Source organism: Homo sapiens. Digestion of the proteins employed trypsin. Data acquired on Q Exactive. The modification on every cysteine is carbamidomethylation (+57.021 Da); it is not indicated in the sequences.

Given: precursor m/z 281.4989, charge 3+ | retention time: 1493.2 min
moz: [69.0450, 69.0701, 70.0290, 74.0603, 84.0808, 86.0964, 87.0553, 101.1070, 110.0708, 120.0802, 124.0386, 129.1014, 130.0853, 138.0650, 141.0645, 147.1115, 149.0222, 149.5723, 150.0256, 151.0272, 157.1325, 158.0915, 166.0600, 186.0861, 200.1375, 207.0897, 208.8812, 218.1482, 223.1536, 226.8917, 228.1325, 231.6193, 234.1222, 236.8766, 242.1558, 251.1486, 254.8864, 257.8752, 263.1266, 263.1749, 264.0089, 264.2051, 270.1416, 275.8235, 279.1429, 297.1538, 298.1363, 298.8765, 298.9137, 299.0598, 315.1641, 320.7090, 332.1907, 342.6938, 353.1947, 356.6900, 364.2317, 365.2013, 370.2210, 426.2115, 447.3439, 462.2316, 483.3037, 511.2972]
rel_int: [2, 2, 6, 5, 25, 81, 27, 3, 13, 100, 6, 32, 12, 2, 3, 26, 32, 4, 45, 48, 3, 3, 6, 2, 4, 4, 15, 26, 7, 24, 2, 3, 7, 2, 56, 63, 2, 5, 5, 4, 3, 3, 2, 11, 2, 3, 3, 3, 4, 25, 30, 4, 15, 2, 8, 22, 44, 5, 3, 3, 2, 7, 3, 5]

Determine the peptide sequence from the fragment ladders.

The precursor at m/z 281.4989 with charge 3+ has a neutral mass of 841.475 Da.

From a start of water plus a proton (19.018), the y ions read from the C-terminal end:
y1 147.1115: +128.0937 = K
y2 218.1482: +71.0367 = A
y3 332.1907: +114.0425 = N
Spacing between the final y ion and MH+: 510.29 = unidentified residues

Reading the b ions from the N-terminus, with a proton (1.007) as the start:
b2 251.1486: +250.1413 = a gap, perhaps H + L/I
b3 364.2317: +113.0831 = L/I
b4 511.2972: +147.0655 = F
What is left from the last b ion to MH+ less water: 313.17 = unidentified residues

Reading, N- to C-terminus: [250.1413 Da]LFNAK (unresolved stretches are given as masses). Leu and Ile weigh the same, so both are written L.

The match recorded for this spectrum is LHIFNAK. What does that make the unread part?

250.1413 Da is LH, whose residues add up to 250.143.
Calculated mass 841.481 Da; observed 841.475 Da.

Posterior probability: 0.99
Identified fragments: 120.0802 = Imm-F; 86.0964 = Imm-L/I; 251.1486 = b2; 364.2317 = b3; 129.1014 = y1-18; 315.1641 = y3-17; 87.0553 = Imm-N; 147.1115 = y1; 218.1482 = y2; 84.0808 = Imm-K-17; 356.6900 = y6-17^2; 332.1907 = y3; 110.0708 = Imm-H; 130.0853 = y1-17; 275.8235 = p-17^3; 462.2316 = y4-17; 223.1536 = a2; 74.0603 = y1^2; 365.2013 = y6^2; 511.2972 = b4; 200.1375 = y2-18; 483.3037 = a4; 231.6193 = y4-17^2; 158.0915 = NA-28 internal; 101.1070 = Imm-K; 186.0861 = NA internal